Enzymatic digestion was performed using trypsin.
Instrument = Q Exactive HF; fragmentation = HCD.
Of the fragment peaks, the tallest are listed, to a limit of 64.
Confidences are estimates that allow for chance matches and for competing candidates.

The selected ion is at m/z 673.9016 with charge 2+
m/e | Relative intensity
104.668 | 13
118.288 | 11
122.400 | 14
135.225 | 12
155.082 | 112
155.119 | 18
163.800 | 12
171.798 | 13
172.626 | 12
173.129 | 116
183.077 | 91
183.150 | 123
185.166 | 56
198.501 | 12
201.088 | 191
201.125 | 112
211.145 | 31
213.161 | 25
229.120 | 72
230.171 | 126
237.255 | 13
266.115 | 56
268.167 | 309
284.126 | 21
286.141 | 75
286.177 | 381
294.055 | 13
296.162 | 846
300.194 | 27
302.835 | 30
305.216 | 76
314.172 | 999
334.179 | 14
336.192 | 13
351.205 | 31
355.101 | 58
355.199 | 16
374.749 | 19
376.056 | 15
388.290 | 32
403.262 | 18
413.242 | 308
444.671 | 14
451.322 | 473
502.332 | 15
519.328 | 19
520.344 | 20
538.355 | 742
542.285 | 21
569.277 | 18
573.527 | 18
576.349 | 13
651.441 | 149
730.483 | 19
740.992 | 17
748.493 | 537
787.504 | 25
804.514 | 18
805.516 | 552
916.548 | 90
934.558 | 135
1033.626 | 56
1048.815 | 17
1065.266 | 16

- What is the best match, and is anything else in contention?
  1. (ac)-ASIVEGPLSK(tmtpro) - 99%

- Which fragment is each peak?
  314.172	b3
296.162	b3-H2O
538.355	y2
805.516	y5
748.493	y4
451.322	y1
286.177	a3
268.167	internal GPL
413.242	b4
201.088	b2
651.441	y3
934.558	y6
183.150	internal PL-CO
173.129	internal SI-CO
201.125	internal SI
155.082	internal GP
183.077	b2-H2O
916.548	y6-H2O
305.216	intact tag
286.141	internal VEG
229.120	internal VE
185.166	internal IV-CO
266.115	internal EGP-H2O
1033.626	y7
211.145	internal PL
300.194	internal SIV
213.161	internal IV
787.504	y5-H2O
542.285	b5
284.126	internal EGP
520.344	y2-H2O
730.483	y4-H2O
403.262	y5^2
355.199	internal GPLS

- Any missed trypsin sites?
  None were missed.

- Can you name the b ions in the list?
  b2, b3, b4 and b5.